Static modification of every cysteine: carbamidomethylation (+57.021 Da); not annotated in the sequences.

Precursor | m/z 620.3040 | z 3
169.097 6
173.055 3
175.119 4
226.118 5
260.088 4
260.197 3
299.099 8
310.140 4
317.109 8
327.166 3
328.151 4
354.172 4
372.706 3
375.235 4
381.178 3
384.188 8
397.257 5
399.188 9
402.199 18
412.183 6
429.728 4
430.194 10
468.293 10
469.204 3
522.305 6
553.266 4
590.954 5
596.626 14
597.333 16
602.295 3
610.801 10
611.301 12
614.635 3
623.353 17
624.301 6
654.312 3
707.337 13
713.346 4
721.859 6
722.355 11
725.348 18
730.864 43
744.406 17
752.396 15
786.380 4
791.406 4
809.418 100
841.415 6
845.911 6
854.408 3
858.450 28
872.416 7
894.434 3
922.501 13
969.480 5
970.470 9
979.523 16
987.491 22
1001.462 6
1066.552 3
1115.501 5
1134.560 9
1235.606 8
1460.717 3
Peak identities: 169.097 b2 | 226.118 internal PQ | 260.197 y2 | 310.140 internal PTE-H2O | 327.166 internal PQT | 328.151 internal PTE | 372.706 y6 2+ | 381.178 b4-H2O | 397.257 y3 | 399.188 b4 | 429.728 y7 2+ | 468.293 y4 | 553.266 internal PTEPQ | 596.626 y15 3+ | 597.333 y5 | 614.635 precursor-NH3 3+ | 624.301 b6 | 654.312 internal PTEPQT | 707.337 b7-H2O | 721.859 y12-H2O 2+ | 722.355 y12-NH3 2+ | 725.348 b7 | 730.864 y12 2+ | 744.406 y6 | 786.380 y13-H2O 2+ | 841.415 y7-NH3 | 845.911 y14 2+ | 854.408 b8-H2O | 858.450 y7 | 872.416 b8 | 894.434 y15 2+ | 969.480 y8-H2O | 970.470 y8-NH3 | 987.491 y8 | 1001.462 b9 | 1115.501 b10 | 1134.560 y9 | 1235.606 y10 | 1460.717 y12
Sequence: APTEPQTFENFEAHLK
Estimated probability: 99%
Elemental formula: C84H123N21O27
Theoretical neutral mass: 1857.8897 Da
Error: +0.2 ppm
Matched intensity: 54%
Bonds covered: 12 of 15

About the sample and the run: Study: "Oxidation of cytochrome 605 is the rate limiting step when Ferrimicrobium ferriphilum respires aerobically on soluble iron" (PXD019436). The sample was taken from Ferrimicrobium acidiphilum DSM 19497. Conditions of this sample: strain: DSM 19497; material: cells. The proteins were cleaved with trypsin. Spectra from Orbitrap Fusion, fragmentation method HCD.